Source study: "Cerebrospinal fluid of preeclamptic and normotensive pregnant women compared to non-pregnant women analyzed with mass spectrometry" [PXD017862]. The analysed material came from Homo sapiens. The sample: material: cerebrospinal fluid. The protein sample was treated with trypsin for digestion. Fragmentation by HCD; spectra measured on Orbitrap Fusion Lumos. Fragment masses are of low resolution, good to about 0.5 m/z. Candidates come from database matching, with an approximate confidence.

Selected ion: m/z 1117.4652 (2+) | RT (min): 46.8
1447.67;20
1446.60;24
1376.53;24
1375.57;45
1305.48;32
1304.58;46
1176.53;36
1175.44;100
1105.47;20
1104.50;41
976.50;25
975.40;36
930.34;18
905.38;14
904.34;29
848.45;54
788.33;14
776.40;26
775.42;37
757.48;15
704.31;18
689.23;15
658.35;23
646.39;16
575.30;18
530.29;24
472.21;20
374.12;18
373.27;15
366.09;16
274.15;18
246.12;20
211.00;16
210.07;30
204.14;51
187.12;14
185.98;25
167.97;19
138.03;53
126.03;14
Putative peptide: VGEEDEEAAEAEAEAEEAERA (99%)
Elemental formula: C88H136N24O44 | Theoretical neutral mass: 2232.9142 Da | Precursor error: +0.7 ppm | Explained intensity: 58% | Bond coverage: 12 of 20 | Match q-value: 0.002 | Protein: Neurosecretory protein VGF (VGF, O15240) | Position in protein: 378-398 | Residues whose order the peaks leave open: V1-D5, E17-E19, R20-A21
Fragment ions: 246.12 (y2); 575.30 (y5); 704.31 (y6); 775.42 (y7); 904.34 (y8); 975.40 (y9); 1104.50 (y10); 1175.44 (y11); 1304.58 (y12); 1375.57 (y13); 1446.60 (y14); 530.29 (b5); 930.34 (b9); 788.33 (b7 or y15^2); 905.38 (y8 isotope); 976.50 (y9 isotope); 1105.47 (y10 isotope); 1176.53 (y11 isotope); 1305.48 (y12 isotope); 1376.53 (y13 isotope); 1447.67 (y14 isotope)